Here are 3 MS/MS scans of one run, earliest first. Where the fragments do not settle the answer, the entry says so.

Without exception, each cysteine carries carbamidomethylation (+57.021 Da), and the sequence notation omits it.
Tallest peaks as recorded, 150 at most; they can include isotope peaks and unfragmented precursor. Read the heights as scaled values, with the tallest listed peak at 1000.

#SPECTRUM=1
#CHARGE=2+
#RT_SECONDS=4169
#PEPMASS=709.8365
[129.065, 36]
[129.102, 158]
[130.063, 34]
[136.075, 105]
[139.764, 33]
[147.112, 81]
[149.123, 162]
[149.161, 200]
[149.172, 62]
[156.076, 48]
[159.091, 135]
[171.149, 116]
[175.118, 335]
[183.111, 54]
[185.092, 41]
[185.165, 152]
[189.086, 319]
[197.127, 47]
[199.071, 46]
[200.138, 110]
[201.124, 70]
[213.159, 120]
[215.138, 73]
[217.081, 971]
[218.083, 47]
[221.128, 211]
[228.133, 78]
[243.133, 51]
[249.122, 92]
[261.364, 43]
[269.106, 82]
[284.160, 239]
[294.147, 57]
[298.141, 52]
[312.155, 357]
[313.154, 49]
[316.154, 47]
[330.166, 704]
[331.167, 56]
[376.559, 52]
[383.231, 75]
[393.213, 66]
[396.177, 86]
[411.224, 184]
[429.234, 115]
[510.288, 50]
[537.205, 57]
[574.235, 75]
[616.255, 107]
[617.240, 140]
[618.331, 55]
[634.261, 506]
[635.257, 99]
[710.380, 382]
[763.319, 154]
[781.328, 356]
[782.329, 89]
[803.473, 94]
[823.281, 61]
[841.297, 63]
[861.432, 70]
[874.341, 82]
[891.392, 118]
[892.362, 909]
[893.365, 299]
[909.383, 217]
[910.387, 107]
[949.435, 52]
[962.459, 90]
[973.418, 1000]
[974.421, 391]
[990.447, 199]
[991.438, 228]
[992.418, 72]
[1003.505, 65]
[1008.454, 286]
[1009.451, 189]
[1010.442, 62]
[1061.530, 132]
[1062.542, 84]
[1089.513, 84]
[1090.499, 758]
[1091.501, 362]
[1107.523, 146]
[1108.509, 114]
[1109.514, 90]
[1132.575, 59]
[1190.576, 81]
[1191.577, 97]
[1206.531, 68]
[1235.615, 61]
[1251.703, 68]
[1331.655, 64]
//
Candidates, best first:
* S(-h2o)EIVVQFPCSDR, probability 30%
* SE(-h2o)IVVQFPCSDR, probability 15%
Same sequence; the site is what is uncertain.
Explained peaks (top candidate): [(175.118, "y1"), (185.165, "IV-CO internal"), (199.071, "b2"), (200.138, "VQ-CO internal"), (213.159, "IV internal"), (215.138, "EI-CO internal"), (228.133, "VQ internal"), (243.133, "EI internal"), (284.160, "a3"), (294.147, "b3-H2O"), (312.155, "b3"), (383.231, "a4"), (393.213, "b4-H2O"), (411.224, "b4"), (510.288, "b5"), (537.205, "y4"), (616.255, "y5-H2O"), (634.261, "y5"), (763.319, "y6-H2O"), (781.328, "y6"), (782.329, "y6 iso1"), (892.362, "y7-NH3"), (893.365, "y7-NH3 iso1"), (909.383, "y7"), (910.387, "y7 iso1"), (990.447, "y8-H2O"), (1008.454, "y8"), (1009.451, "y8 iso1"), (1089.513, "y9-H2O"), (1090.499, "y9-NH3"), (1091.501, "y9-NH3 iso1"), (1107.523, "y9")]

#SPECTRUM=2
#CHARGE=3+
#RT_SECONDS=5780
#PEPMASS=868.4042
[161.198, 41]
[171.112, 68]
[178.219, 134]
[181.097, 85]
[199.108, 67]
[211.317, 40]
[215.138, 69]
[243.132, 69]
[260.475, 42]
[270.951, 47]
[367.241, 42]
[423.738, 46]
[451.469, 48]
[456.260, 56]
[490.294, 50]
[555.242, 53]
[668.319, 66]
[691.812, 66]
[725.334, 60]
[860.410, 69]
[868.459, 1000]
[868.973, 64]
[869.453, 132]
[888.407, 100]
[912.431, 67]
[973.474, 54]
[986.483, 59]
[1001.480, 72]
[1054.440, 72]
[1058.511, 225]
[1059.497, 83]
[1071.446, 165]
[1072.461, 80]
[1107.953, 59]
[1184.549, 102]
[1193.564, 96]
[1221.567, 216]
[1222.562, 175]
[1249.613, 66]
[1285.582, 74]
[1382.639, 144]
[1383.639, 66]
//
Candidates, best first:
* SCLGHLGYLGYPTLCEQDQAHAI, probability 90%
PTMs: only the fixed ones
Backbone bonds with an ion: 10 of 22
Protein's organism: Homo sapiens
Explained peaks: [(171.112, "LG internal"), (181.097, "PT-H2O internal"), (199.108, "PT internal"), (215.138, "TL internal"), (555.242, "b5"), (668.319, "b6"), (691.812, "y12^2"), (725.334, "b7"), (860.410, "a8"), (888.407, "b8"), (1001.480, "b9"), (1054.440, "y9-NH3"), (1058.511, "b10"), (1071.446, "y9"), (1184.549, "y10"), (1221.567, "b11"), (1222.562, "b11 iso1"), (1285.582, "y11"), (1382.639, "y12"), (1383.639, "y12 iso1")]

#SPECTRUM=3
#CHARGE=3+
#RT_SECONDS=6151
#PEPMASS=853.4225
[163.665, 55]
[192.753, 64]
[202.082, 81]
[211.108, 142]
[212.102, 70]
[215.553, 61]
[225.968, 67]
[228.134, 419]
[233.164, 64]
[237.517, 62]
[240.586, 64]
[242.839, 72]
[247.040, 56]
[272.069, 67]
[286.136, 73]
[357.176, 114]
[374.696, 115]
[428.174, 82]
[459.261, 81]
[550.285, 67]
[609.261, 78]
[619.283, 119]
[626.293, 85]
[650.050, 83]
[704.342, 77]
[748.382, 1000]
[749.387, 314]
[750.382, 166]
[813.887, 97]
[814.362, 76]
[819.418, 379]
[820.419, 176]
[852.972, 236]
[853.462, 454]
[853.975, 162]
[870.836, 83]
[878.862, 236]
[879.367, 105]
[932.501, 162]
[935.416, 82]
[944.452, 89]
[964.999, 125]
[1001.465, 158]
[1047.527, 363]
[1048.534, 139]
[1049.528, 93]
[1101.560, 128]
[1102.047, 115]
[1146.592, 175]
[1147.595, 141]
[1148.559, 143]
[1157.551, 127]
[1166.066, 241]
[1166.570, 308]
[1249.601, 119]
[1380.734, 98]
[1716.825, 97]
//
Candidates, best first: no reliable match

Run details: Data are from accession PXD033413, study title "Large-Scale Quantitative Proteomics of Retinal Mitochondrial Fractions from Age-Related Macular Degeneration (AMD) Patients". This sample is of Homo sapiens origin. The sample: material: retinal pigment epithelium, organelle-enriched fraction; clinical group: early AMD (Minnesota Grading System stage 2). The digest was prepared with trypsin. The measurements were made on Orbitrap Fusion Lumos.